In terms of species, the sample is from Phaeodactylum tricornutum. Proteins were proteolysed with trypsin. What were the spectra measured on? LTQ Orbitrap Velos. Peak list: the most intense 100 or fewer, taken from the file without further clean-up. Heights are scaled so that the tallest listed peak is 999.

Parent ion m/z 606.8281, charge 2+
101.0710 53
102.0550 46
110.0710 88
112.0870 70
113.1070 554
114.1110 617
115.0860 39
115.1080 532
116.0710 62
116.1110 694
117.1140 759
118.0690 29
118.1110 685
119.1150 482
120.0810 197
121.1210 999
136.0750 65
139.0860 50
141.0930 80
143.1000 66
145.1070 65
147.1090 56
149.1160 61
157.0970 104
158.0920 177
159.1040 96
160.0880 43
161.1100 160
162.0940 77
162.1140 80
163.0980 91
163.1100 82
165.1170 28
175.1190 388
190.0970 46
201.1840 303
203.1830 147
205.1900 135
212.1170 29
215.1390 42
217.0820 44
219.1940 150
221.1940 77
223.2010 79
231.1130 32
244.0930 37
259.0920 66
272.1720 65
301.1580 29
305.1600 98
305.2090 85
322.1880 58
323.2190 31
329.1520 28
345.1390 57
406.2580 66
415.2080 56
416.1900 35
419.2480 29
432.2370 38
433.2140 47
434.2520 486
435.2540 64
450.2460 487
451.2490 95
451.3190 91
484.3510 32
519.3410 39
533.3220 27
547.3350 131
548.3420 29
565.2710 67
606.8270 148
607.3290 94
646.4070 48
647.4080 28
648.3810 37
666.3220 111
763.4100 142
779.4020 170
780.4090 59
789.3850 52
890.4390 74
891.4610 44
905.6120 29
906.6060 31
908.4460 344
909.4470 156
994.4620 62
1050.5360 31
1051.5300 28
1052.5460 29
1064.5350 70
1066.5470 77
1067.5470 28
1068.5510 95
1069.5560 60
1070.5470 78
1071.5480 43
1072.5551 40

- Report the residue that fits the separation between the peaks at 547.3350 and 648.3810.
  The difference is 101.0460, which corresponds to threonine (T), residue mass 101.0477.

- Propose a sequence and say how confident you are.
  {"[iTRAQ8plex]-EITDQFR": "very high"}

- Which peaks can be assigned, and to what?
  175.1190: y1 | 322.1880: y2 | 450.2460: y3 | 565.2710: y4 | 666.3220: y5 | 779.4020: y6 | 434.2520: b1 | 547.3350: b2 | 648.3810: b3 | 763.4100: b4 | 891.4610: b5 | 158.0920: y1-NH3 | 305.1600: y2-NH3 | 432.2370: y3-H2O | 433.2140: y3-NH3 | 406.2580: a1 | 519.3410: a2 | 606.8270: p++ | 345.1390: internal TDQ | 101.0710: imm Q | 102.0550: imm E | 112.0870: imm R-NH3 | 305.2090: intact tag | 113.1070: reporter ion | 114.1110: reporter ion | 115.1080: reporter ion | 116.1110: reporter ion | 117.1140: reporter ion | 118.1110: reporter ion | 119.1150: reporter ion | 121.1210: reporter ion | 435.2540: b1 isotope | 451.2490: y3 isotope | 548.3420: b2 isotope | 607.3290: p++ isotope | 780.4090: y6 isotope

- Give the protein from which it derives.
  t-SNARE coiled-coil homology domain-containing protein (SytB, B5Y407), residues 60 to 66.